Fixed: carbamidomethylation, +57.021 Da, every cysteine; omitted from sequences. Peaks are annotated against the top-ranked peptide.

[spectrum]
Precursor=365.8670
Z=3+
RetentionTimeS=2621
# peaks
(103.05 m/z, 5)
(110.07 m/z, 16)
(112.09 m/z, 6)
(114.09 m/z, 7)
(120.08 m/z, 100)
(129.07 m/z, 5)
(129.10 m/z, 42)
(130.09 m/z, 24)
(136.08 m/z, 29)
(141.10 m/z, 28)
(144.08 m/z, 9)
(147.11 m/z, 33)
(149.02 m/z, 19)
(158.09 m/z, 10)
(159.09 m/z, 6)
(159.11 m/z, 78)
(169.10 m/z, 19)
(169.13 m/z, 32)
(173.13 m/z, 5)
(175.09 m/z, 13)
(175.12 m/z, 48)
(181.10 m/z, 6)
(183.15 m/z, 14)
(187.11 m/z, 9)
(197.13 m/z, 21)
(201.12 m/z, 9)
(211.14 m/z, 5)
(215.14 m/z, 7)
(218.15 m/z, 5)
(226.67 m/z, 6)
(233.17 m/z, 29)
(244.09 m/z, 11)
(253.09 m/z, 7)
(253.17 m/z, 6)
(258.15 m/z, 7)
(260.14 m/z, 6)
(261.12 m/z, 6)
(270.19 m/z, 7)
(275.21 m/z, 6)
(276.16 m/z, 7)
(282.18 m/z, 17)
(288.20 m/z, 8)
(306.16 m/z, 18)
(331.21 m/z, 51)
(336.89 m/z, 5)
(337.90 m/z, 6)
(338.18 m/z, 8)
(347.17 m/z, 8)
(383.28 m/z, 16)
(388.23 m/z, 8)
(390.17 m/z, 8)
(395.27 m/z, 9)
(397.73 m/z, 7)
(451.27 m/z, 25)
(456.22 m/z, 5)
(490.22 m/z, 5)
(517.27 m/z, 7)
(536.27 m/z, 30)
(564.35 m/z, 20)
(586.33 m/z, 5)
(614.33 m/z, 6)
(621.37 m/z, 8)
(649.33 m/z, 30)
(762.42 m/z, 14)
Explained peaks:
y1+	147.11
y2+	275.21
y5+	649.33
y6+	762.42
b2+	187.11
y1-H2O+	129.10
y1-NH3+	130.09
b2-H2O+	169.10
a2+	159.11
imm F	120.08
Sequence: SVFLDQMKK
Conf.: firm, 99%
Chemical formula: C49H82N12O14S
Calculated monoisotopic mass: 1094.5794 Da
Error: -0.2 ppm
Backbone bonds with an ion: 5 of 8
Protein match: eIF5-mimic protein 1 (BZW2, Q9Y6E2)
Position in protein: 392-400

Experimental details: The origin of the sample is Homo sapiens. Experimental condition: material: bladder tissue; method: LC-MS/MS, Q Exactive HF. Peptides were generated by digestion with trypsin. MS/MS fragmentation: HCD.